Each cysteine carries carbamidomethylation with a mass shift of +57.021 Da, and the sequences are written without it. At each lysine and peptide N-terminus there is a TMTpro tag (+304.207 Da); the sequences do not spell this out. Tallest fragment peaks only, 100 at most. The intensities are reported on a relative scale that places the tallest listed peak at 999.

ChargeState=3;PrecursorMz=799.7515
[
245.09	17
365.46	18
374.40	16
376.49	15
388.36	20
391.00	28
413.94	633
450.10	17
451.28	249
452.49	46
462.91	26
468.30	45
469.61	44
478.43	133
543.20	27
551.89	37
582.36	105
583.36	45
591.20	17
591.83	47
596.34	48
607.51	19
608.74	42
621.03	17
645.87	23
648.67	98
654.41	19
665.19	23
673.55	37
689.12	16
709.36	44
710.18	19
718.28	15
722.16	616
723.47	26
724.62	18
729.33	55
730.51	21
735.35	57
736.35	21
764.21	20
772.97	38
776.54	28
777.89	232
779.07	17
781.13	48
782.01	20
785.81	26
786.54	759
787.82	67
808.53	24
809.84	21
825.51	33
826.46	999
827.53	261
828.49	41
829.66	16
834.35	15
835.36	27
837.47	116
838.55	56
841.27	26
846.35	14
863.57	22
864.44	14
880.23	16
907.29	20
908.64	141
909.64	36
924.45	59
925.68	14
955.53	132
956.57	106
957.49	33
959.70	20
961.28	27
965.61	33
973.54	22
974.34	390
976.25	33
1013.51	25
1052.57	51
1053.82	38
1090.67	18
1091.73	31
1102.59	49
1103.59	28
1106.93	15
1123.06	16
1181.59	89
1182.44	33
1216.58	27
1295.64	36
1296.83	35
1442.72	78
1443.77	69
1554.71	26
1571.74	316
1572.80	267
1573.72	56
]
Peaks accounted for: 413.94 is y4++ | 451.28 is y1 | 468.30 is b1 | 478.43 is y5++ | 551.89 is y6++ | 582.36 is y2 | 583.36 is y2 isotope | 596.34 is b2 | 608.74 is y7++ | 648.67 is b8++ | 673.55 is y8++ | 709.36 is b3 | 710.18 is b3 isotope | 722.16 is b9++ | 729.33 is y3 | 730.51 is y3 isotope | 786.54 is b10++ | 808.53 is y4-H2O | 826.46 is y4 | 827.53 is y4 isotope | 837.47 is b4 | 838.55 is b4 isotope | 908.64 is b12++ | 924.45 is b5 | 955.53 is y5 | 974.34 is b13++ | 1052.57 is b6 | 1102.59 is y6 | 1103.59 is y6 isotope | 1181.59 is b7 | 1182.44 is b7 isotope | 1216.58 is y7 | 1295.64 is b8 | 1296.83 is b8 isotope | 1442.72 is b9 | 1443.77 is b9 isotope | 1554.71 is b10-NH3 | 1571.74 is b10 | 1572.80 is b10 isotope
Candidate: YQLQSQENFEPFMK 99%
Intensity explained: 77%
Taxon: Mus musculus
Measured neutral mass: 2396.233 Da
Residues whose order the peaks leave open: none

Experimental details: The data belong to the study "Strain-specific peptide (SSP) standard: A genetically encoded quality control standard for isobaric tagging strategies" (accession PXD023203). The sample is from Mus musculus. Conditions of this sample: material: liver; mixed channels: liver from 8 mouse strains (129S1/SvImJ, A/J, C57BL/6J, CAST/EiJ, NOD/ShiLtJ, NZO/HlLtJ, PWK/PhJ, WSB/EiJ). The peptides result from digestion with trypsin. Fragmentation was carried out by CID, with Orbitrap Eclipse as the instrument. Fragment m/z values are accurate only to about 0.5.